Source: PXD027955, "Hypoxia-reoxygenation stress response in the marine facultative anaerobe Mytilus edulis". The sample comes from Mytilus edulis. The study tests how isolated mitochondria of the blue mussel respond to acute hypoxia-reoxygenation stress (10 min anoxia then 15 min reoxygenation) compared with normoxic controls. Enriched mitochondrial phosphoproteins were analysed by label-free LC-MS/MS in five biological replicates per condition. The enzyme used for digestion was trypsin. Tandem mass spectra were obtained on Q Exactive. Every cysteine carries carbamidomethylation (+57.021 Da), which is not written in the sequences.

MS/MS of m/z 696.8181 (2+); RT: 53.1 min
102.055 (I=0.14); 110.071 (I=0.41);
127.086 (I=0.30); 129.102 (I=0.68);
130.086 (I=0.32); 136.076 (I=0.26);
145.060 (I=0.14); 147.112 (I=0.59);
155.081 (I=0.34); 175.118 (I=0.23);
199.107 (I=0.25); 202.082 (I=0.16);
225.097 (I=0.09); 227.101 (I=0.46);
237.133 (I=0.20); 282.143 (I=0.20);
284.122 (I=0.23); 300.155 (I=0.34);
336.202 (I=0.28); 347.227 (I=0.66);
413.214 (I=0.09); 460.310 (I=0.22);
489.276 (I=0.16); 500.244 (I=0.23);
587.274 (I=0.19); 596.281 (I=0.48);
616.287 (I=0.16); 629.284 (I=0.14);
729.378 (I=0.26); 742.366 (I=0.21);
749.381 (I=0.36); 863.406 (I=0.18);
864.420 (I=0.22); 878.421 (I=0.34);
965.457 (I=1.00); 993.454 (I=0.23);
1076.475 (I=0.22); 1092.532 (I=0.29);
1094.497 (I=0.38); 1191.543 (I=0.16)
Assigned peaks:
147.11	y1
347.23	y3
460.31	y4
749.38	y6
878.42	y7
965.46	y8
1094.50	y9
1191.54	y10
596.28	y10^2
145.06	b2
202.08	b3
129.10	y1-18
130.09	y1-17
1076.48	y9-18
587.27	y10-18^2
127.09	internal-GP-28
155.08	internal-GP
199.11	internal-PE-28
227.10	internal-PE
284.12	internal-GPE
102.06	imm(E)
ID: SGGPESECEISIK
Confidence: 0.99
Modified residues: only the fixed ones
Elemental formula: C56H93N15O24S
Precursor error: -1.6 ppm
Matched intensity: 65%
Bond coverage: 9 of 12
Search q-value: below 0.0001
Protein match: P-type Cu(+) transporter (MEDL_5641, A0A8S3Q6R1)
Residues: 290-302
Precursor neutral mass: 1391.622 Da
Order taken from the database: S1-G2, C8-E9, S11-I12